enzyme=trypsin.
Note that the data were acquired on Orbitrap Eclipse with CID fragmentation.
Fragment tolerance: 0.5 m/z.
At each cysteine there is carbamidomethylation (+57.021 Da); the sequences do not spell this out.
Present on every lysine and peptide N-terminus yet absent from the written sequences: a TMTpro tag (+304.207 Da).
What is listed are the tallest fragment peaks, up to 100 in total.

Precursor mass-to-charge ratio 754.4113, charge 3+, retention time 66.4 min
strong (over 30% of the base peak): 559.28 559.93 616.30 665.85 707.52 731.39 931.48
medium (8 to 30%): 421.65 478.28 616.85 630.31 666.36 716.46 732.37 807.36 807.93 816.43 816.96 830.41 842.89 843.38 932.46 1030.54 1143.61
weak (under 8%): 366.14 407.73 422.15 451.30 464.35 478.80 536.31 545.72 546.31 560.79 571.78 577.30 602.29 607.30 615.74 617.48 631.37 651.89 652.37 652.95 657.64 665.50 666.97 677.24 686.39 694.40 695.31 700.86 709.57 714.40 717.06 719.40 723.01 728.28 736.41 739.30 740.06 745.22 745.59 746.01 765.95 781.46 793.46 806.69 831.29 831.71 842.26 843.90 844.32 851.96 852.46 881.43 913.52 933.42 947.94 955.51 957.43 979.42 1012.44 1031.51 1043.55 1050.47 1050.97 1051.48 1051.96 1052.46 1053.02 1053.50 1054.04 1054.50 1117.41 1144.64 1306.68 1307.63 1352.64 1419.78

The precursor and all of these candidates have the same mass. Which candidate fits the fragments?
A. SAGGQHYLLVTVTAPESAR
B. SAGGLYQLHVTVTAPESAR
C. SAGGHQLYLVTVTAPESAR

C (SAGGHQLYLVTVTAPESAR). Match counts for b and y ions: 20 for A, 15 for B and 24 for C.

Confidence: 0.99
Fragment assignments:
- y5, 559.28
- y6, 630.31
- y7, 731.39
- y7++, 366.14
- y8, 830.41
- y9, 931.48
- y10, 1030.54
- y11, 1143.61
- y12, 1306.68
- y13, 1419.78
- b5, 714.40
- b6++, 421.65
- b7++, 478.28
- b8++, 559.93
- b9++, 616.30
- b10++, 665.85
- b11++, 716.46
- b13++, 816.43
- b14++, 851.96
- b11-H2O++, 707.52
- b13-H2O++, 807.36
- y15++ or b14-H2O++, 842.89
- y6 iso1, 631.37
- y7 iso1, 732.37
- y8 iso1, 831.29
- y9 iso1, 932.46
- y10 iso1, 1031.51
- y11 iso1, 1144.64
- y12 iso1, 1307.63